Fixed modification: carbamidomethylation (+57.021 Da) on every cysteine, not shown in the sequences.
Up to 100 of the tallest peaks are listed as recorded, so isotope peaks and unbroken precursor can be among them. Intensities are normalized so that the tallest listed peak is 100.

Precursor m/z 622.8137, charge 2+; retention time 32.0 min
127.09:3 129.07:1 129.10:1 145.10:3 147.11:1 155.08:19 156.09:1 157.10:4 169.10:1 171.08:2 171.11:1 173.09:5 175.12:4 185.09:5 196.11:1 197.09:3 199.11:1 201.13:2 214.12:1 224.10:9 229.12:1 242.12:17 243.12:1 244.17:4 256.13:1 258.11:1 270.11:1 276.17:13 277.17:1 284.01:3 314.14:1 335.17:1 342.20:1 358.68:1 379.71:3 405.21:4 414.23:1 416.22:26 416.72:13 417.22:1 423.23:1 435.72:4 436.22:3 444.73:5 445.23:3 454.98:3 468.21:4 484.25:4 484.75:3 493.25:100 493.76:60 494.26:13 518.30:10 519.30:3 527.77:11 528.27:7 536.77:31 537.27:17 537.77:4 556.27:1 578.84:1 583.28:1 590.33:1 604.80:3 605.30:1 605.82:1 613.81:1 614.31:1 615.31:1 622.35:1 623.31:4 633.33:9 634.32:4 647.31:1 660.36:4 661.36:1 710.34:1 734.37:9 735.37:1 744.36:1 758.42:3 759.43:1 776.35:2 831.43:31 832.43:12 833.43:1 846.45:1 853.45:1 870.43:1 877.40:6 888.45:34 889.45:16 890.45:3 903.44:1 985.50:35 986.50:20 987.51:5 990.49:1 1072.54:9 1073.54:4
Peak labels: 145.10 -> a2; 155.08 -> b2-H2O; 156.09 -> b2-H2O isotope; 157.10 -> int. SP-CO; 171.11 -> int. PT-CO; 173.09 -> b2; 175.12 -> y1; 185.09 -> int. SP; 199.11 -> int. PT; 201.13 -> int. DL-CO; 229.12 -> int. DL; 242.12 -> b3-H2O; 243.12 -> b3-H2O isotope; 256.13 -> int. GPT; 276.17 -> y2; 277.17 -> y2 isotope; 314.14 -> int. PTD; 358.68 -> y6-H2O^2; 405.21 -> y3; 416.22 -> y7^2; 416.72 -> y7^2 isotope; 417.22 -> y7^2 2nd isotope; 435.72 -> y8-H2O^2; 436.22 -> y8-H2O^2 isotope; 444.73 -> y8^2; 445.23 -> y8^2 isotope; 468.21 -> int. PGPTD; 484.25 -> y9-H2O^2; 484.75 -> y9-H2O^2 isotope; 493.25 -> y9^2; 493.76 -> y9^2 isotope; 494.26 -> y9^2 2nd isotope; 518.30 -> y4; 519.30 -> y4 isotope; 527.77 -> y10-H2O^2; 528.27 -> y10-H2O^2 isotope; 536.77 -> y10^2; 537.27 -> y10^2 isotope; 537.77 -> y10^2 2nd isotope; 556.27 -> int. PTDLE; 613.81 -> prec-H2O^2; 614.31 -> prec-H2O^2 isotope; 615.31 -> y5-H2O; 633.33 -> y5; 634.32 -> y5 isotope; 734.37 -> y6; 735.37 -> y6 isotope; 831.43 -> y7; 832.43 -> y7 isotope; 833.43 -> y7 2nd isotope; 888.45 -> y8; 889.45 -> y8 isotope; 890.45 -> y8 2nd isotope; 985.50 -> y9; 986.50 -> y9 isotope; 987.51 -> y9 2nd isotope; 1072.54 -> y10; 1073.54 -> y10 isotope
Rank 1: ATSPGPTDLETR
P(correct): 99%
Elemental formula: C51H85N15O21; Calculated monoisotopic mass: 1243.6044 Da; Error: +6.7 ppm; Share of listed intensity explained: 88%; Bonds covered: 10 of 11; Source protein: Centrosome-associated protein 350 (CEP350, Q5VT06); Organism: Homo sapiens; Measured neutral mass: 1243.613 Da; Order not shown by the fragments: A1-T2

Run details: Organism of origin: Homo sapiens. The enzyme used for digestion was trypsin. Note that fragmentation was by HCD.